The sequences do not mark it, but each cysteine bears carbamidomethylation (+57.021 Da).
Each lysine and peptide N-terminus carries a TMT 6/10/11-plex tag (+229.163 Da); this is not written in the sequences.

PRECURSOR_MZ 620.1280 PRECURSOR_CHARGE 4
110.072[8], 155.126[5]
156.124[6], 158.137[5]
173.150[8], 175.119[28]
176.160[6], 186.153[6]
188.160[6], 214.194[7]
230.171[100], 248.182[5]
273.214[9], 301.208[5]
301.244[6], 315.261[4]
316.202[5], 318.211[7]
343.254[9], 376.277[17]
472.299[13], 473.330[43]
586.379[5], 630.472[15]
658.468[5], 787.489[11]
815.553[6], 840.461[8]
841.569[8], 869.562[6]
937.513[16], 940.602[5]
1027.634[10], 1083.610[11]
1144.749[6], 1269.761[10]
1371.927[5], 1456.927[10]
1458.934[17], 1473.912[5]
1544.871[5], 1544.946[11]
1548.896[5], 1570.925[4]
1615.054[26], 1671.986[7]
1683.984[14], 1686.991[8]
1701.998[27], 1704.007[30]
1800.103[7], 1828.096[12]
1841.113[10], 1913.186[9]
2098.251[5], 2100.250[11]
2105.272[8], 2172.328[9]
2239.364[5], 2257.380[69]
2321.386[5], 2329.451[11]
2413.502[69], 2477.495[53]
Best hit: AKM[Oxidation]QASIEKGGSLPK
How sure: 0.90
Formula: C98[13C]16H197N23[15N]4O30S
Calculated mass: 2476.4859 Da
Mass error: -1.2 ppm
Intensity explained: 37%
Bonds covered: 8 of 14
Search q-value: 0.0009
Order not fixed by the main ion series: M3-Q4, S6-E8, G10-L13
Ion assignments:
whole tag 230.171
a1+ 273.214
b1+ 301.208
y1+ 376.277
y2+ 473.330
a2+ 630.472
b2+ 658.468
y6+ 787.489
b4-CH4SO+ 869.562
b5-CH4SO+ 940.602
b6-CH4SO+ 1027.634
y7+ 1144.749
b8-CH4SO+ 1269.761
y10+ 1473.912
y11+ 1544.946
b12-CH4SO+ 1828.096
prec+ 2477.495

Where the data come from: Source species: Homo sapiens. Conditions of this sample: strain: iPSC line with NKX2-1 GFP and SFTPC tdTomato reporters; material: iPSC-derived alveolar epithelial type 2 cells; genotype: doxycycline-inducible KRAS G12D in AAVS1; extract: whole proteome; tmt mix: doxycycline vs vehicle. The proteins underwent trypsin digestion. The experiment used Q Exactive HF-X as its mass spectrometer. Peaks come from MaxQuant's processed lists, in which most multiply charged fragments are given as 1+.